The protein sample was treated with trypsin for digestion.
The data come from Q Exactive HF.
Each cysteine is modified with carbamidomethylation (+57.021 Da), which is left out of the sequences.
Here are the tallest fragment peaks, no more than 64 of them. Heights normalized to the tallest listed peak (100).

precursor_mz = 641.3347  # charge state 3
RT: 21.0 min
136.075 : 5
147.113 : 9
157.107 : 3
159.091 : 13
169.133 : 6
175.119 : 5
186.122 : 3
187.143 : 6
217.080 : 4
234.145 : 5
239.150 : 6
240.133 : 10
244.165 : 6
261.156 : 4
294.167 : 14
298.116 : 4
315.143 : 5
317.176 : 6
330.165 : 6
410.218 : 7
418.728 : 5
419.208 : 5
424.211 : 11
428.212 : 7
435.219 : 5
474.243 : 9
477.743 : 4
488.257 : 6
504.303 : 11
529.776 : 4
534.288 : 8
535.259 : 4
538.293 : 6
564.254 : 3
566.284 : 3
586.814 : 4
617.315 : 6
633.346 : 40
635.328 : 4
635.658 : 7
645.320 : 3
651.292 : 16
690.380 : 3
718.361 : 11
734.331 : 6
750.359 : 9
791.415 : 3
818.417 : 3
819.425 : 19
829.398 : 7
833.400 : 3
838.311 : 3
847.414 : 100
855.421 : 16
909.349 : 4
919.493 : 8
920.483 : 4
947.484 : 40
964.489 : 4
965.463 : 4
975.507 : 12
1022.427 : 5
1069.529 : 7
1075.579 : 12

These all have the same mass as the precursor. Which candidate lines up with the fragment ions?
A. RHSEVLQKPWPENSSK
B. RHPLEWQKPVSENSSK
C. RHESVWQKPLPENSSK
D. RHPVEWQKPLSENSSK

B, RHPLEWQKPVSENSSK.

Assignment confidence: 0.99
Labelled peaks: 147.113 y_1, 159.091 W immonium, 234.145 y_2, 294.167 b_2, 315.143 int(WQ), 317.176 b_5++, 410.218 b_6++, 424.211 y_8++, 435.219 y_4, 474.243 b_7++, 488.257 y_9++, 504.303 b_4, 529.776 b_8-NH3++, 538.293 b_8++, 586.814 b_9++, 633.346 b_5, 635.328 parent-H2O+++, 635.658 parent-NH3+++, 645.320 y_11++, 651.292 y_6, 750.359 y_7, 819.425 b_6, 829.398 y_8-H2O, 847.414 y_8, 919.493 a_7, 947.484 b_7, 975.507 y_9, 1075.579 b_8
Probably mixed in: TDLVHTHYAAR/2 at m/z 642.33, with 175.119 y_1, 217.080 b_2, 330.165 b_3, 617.315 y_5, 718.361 y_6, 855.421 y_7